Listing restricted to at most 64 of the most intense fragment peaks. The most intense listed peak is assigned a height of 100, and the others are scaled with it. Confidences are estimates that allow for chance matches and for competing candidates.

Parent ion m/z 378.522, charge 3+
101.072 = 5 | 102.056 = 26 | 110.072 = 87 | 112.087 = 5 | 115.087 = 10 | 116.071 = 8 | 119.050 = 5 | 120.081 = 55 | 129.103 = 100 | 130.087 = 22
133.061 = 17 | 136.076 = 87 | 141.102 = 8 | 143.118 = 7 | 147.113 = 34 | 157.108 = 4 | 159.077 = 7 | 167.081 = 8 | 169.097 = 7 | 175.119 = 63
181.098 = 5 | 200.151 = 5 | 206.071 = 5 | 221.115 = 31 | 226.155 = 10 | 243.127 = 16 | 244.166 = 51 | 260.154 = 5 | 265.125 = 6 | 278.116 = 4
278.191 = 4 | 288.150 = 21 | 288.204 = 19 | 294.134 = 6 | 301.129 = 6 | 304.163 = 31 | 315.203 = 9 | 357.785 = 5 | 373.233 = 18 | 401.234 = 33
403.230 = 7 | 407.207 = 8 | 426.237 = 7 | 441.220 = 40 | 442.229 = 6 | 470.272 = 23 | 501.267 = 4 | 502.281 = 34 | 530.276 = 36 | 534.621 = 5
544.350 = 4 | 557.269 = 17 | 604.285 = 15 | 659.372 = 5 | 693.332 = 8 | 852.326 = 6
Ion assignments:
175.119 y1 +R
304.163 y2 +E
441.220 y3 +H
221.115 y3++
604.285 y4 +Y
288.150 b2 +RM
401.234 b3 +L
530.276 b4 +E
693.332 b5 +Y
157.108 y1-H2O
294.134 y4-NH3++
260.154 a2
373.233 a3
502.281 a4
301.129 internal YH
102.056 imm E
110.072 imm H
112.087 imm R-NH3
136.076 imm Y
Assignment: RMLEYHER (very strong)
Mods: none
Chemical formula: C48H76N16O14S
Monoisotopic mass: 1132.5448 Da
Matched intensity: 51%
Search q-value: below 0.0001
Measured neutral mass: 1132.544 Da
Stretches of unproven order: R1-M2

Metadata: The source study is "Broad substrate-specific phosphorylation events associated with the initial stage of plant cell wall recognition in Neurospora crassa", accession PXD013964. The biological material was derived from Neurospora crassa. Experimental condition: strain: FGSC 2489; genotype: wild type; medium: Vogel's salts, pre-grown on 2% sucrose; treatment: D-galacturonic acid + L-rhamnose; dose: 1 mM each; time: 2 minute. Protein cleavage by trypsin. Instrument | Q Exactive.